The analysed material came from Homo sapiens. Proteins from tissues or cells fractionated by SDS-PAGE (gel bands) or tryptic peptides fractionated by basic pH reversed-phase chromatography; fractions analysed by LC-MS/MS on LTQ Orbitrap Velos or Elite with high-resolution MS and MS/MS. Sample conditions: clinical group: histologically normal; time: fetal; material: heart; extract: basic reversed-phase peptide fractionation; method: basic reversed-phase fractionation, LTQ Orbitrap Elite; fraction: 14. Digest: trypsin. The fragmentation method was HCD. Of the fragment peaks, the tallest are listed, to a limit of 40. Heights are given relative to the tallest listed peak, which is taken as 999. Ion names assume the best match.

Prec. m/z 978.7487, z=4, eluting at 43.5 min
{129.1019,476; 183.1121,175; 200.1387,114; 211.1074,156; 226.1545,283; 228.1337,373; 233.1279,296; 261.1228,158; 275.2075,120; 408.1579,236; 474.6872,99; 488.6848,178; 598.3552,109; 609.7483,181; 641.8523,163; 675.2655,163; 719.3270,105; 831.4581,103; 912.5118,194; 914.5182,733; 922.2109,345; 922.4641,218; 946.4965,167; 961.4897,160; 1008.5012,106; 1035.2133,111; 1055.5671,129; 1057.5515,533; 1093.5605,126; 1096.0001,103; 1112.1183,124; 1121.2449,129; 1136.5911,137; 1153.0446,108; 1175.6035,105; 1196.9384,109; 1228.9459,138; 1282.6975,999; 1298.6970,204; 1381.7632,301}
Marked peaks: 275.2075 [y2 +KK], 831.4581 [y7], 1057.5515 [y9 +PE], 1282.6975 [y11 +PK], 641.8523 [y11^2], 1381.7632 [y12 +V], 1055.5671 [y18^2], 1112.1183 [y19^2 +L], 1298.6970 [y22^2 +EMI], 1035.2133 [y26^3], 1228.9459 [y31^3], 228.1337 [b2 +IN], 129.1019 [y1-H2O], 211.1074 [b2-NH3], 200.1387 [a2], 226.1545 [int(PK)], 233.1279 [int(PY-CO)], 261.1228 [int(PY)], 408.1579 [int(PYM(+15.99))]
Peptide: INPYM(+15.99)SSPC(+57.02)HIEMILTEKEQIVPKPEEEVAQKK (0.75) / INPYMSSPC(+57.02)HIEM(+15.99)ILTEKEQIVPKPEEEVAQKK (0.10)
Protein: Large ribosomal subunit protein uL22 (RPL17, P18621); Residues: 136-168; Protein's organism: Homo sapiens; Precursor neutral mass: 3910.966 Da